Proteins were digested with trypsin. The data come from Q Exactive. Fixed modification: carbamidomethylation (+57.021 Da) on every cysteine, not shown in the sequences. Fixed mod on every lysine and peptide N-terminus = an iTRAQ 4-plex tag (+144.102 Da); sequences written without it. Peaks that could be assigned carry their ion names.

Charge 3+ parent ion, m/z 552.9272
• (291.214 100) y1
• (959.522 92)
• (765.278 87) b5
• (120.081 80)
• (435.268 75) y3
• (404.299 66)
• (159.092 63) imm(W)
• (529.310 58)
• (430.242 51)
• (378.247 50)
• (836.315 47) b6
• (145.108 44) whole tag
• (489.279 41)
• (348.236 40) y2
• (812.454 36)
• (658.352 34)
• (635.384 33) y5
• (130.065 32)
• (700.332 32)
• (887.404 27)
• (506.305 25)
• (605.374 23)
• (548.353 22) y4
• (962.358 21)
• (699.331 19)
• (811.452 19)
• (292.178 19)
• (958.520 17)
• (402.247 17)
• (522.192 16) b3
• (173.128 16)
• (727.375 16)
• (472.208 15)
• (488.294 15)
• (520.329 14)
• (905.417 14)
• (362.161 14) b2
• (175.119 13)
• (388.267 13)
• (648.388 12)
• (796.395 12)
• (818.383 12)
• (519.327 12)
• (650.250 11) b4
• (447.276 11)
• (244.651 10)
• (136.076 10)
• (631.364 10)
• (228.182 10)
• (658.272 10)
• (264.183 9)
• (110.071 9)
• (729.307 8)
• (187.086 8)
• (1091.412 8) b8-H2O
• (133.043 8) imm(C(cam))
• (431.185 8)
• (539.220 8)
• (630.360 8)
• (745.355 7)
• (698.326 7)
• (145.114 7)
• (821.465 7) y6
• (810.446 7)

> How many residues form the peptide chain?
A total of 12 residues.

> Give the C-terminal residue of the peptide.
K, lysine.

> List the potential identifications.
#1 GCCQDAWSLSGK, 99%